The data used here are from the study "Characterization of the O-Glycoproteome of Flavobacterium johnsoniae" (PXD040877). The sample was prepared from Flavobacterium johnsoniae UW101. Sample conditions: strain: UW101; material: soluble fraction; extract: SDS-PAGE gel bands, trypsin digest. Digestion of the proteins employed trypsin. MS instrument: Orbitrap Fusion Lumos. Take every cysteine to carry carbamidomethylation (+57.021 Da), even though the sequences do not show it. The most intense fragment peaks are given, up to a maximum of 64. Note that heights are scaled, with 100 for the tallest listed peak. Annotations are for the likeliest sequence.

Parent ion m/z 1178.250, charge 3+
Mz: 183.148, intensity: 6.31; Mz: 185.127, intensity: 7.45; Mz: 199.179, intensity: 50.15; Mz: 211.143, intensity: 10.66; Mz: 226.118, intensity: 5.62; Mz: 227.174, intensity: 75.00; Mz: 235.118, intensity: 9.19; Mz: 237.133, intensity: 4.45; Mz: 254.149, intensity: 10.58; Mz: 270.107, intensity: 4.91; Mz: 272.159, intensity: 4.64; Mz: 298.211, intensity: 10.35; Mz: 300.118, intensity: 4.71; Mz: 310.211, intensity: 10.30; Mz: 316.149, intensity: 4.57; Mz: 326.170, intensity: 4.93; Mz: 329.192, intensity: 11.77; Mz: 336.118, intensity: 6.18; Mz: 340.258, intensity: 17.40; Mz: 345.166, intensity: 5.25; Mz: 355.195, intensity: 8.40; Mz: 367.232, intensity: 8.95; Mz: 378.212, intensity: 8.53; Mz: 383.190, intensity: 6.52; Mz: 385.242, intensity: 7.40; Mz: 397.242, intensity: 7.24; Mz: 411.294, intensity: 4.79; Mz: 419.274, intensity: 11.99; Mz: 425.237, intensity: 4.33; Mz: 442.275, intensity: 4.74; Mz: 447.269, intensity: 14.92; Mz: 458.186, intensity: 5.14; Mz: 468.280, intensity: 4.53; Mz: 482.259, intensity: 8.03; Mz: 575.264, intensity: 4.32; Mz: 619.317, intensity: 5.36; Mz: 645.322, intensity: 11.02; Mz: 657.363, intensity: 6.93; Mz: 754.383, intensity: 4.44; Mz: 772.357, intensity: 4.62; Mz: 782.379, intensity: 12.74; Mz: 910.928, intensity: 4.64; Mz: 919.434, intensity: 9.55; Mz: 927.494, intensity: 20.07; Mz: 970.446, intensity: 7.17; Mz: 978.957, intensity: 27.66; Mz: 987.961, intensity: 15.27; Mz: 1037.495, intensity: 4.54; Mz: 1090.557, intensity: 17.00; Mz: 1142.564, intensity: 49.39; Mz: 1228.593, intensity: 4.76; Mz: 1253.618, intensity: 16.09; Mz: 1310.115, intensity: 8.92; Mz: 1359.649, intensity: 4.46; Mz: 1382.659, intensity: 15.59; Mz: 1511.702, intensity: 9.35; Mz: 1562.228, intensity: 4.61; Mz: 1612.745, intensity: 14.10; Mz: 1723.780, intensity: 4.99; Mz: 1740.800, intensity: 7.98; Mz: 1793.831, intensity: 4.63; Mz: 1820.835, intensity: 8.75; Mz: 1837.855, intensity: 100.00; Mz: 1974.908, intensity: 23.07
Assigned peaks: y_3 = 329.192; y_4 = 442.275; y_6 = 657.363; y_9 = 927.494; y_10 = 1090.557; y_11 = 1253.618; y_12 = 1382.659; y_13 = 1511.702; y_14 = 1612.745; y_15 = 1740.800; y_16 = 1837.855; y_16(2+) = 919.434; y_17 = 1974.908; y_17(2+) = 987.961; y_18(2+) = 1037.495; y_20(2+) = 1142.564; y_22(2+) = 1228.593; y_23(2+) = 1310.115; y_24(2+) = 1359.649; b_2 = 227.174; b_3 = 340.258; b_4 = 411.294; y_15-NH3 = 1723.780; y_16-NH3 = 1820.835; y_16-NH3(2+) = 910.928; y_17-H2O(2+) = 978.957; a_2 = 199.179; int(PL-CO) = 183.148; int(IA) = 185.127; int(PL) = 211.143; int(PQ) = 226.118; int(HP) = 235.118; int(VH) = 237.133; int(IAS-H2O) = 254.149; int(GDP) = 270.107; int(IAS) = 272.159; int(LIA) = 298.211; int(PLV) = 310.211; int(SEV) = 316.149; int(DPL) = 326.170; int(YGD) = 336.118; int(GDPL) = 383.190; int(LIAS) = 385.242; int(DPLV) = 425.237; int(PLVH) = 447.269
Best candidate: ILIASTSEVYGDPLVHPQTEEYYGNVNTIGPR - high
Formula: C158H242N40O52
Share of listed intensity explained: 84%
Backbone bonds with an ion: 20 of 31
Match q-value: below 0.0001
Protein: UDP-glucuronate decarboxylase (Fjoh_1037, A5FL45)
Location: 112-143
Measured neutral mass: 3531.728 Da
Order taken from the database: S5-E8, G11-D12, P13-L14, G24-V26, N27-T28, G30-R32